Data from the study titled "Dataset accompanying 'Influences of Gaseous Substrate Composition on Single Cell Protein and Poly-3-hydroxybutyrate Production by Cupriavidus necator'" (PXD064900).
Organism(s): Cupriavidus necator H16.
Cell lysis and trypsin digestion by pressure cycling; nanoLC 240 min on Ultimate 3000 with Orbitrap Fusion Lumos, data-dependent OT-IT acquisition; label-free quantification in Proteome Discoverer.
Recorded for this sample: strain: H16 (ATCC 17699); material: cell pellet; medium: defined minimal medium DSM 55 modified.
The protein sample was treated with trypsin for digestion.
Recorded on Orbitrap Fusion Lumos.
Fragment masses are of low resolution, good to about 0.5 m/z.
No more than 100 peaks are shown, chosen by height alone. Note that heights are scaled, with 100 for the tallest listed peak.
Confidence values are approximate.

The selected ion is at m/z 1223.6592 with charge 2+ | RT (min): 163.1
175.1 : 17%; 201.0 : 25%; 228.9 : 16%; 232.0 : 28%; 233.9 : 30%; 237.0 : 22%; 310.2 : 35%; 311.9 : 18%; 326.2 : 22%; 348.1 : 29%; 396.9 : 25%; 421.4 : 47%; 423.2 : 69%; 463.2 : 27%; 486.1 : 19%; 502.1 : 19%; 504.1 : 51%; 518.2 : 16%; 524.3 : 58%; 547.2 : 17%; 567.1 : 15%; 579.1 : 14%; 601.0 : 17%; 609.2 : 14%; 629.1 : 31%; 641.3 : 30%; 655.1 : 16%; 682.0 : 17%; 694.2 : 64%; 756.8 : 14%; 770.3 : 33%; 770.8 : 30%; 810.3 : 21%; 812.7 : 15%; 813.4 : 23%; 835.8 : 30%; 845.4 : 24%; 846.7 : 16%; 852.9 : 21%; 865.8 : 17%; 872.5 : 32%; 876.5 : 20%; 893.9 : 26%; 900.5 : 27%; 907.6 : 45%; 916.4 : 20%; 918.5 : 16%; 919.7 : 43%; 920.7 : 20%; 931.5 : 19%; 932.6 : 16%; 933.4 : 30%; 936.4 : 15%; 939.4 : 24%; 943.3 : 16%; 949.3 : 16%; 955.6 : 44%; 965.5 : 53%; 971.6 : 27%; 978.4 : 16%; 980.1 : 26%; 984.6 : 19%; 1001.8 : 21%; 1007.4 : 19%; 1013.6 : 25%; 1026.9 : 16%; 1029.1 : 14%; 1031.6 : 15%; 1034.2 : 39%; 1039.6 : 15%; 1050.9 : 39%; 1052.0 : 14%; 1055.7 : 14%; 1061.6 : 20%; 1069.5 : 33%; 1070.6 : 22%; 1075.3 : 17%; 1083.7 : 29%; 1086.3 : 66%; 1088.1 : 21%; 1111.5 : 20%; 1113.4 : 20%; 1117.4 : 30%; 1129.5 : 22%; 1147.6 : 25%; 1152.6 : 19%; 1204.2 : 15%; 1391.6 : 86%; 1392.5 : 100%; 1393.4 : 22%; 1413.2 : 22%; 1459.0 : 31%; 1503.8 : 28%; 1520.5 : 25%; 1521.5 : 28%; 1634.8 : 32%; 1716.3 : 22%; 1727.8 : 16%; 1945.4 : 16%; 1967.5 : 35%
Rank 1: AGEVFPIVIEPAAPGLDPVAWAAR
Confidence in the match: high
Alternatives: none
Modified residues: none
Elemental formula: C115H176N28O31
Theoretical neutral mass: 2445.3056 Da
Error: -0.7 ppm
Backbone bonds with an ion: 5 of 23
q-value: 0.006
Ion assignments: y1 +R (175.1), y7 (770.3), y14 (1391.6), b5 (504.1), b8 +PIV (813.4), b5-H2O or y4-NH3 (486.1), b11 or y11 (1152.6)